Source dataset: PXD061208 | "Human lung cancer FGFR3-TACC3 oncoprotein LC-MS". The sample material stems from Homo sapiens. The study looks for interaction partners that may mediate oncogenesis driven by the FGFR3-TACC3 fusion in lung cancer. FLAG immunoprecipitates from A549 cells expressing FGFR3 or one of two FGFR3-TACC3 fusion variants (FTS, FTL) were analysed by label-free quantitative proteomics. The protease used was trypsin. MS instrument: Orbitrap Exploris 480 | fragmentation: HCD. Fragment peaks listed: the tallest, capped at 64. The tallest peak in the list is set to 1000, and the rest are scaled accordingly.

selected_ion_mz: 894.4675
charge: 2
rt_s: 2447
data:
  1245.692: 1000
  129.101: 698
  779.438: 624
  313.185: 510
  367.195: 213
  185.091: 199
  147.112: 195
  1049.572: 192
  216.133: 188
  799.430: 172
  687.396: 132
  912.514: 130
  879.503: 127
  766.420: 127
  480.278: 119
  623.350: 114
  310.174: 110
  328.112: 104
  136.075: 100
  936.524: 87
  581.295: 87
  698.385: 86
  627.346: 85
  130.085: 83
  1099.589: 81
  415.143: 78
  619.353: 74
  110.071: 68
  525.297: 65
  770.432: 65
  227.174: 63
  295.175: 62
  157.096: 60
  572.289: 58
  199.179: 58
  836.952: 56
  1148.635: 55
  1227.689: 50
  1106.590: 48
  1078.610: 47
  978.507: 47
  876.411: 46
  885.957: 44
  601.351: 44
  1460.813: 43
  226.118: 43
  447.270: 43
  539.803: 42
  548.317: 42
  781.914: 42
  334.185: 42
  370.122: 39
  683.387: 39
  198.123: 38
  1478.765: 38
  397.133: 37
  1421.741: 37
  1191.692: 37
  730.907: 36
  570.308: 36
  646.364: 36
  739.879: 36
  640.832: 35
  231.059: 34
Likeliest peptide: DDPSKPVHLTAFLGYK
Match probability: 99%
Modified residues: none
Molecular formula: C83H126N20O24
Precursor mass error: -2.8 ppm
Matched intensity: 85%
Species: Homo sapiens
Stretches of unproven order: none
Annotated peaks: 1245.692 is y11, 129.101 is y1-H2O, 779.438 is y14^2, 313.185 is int. PSK, 367.195 is y3, 185.091 is int. PS, 147.112 is y1, 1049.572 is y9, 216.133 is int. SK, 799.430 is y7, 687.396 is y12^2, 912.514 is y8, 480.278 is y4, 623.350 is y11^2, 310.174 is y2, 328.112 is b3, 136.075 is immonium Y, 581.295 is b11^2, 698.385 is y6, 627.346 is y5, 130.085 is y1-NH3, 415.143 is b4, 619.353 is int. PVHLTA, 110.071 is immonium H, 770.432 is y14-H2O^2, 295.175 is int. PSK-H2O, 157.096 is int. PS-CO, 572.289 is b11-H2O^2, 836.952 is y15^2, 1148.635 is y10, 1227.689 is y11-H2O, 876.411 is b8, 885.957 is prec-NH3^2, 1460.813 is y13, 447.270 is int. PVHL, 548.317 is int. PVHLT, 334.185 is int. PVH, 198.123 is int. SK-H2O, 1478.765 is b14, 397.133 is b4-H2O, 1421.741 is b13, 730.907 is y13^2, 646.364 is int. PSKPVH, 739.879 is b14^2, 231.059 is b2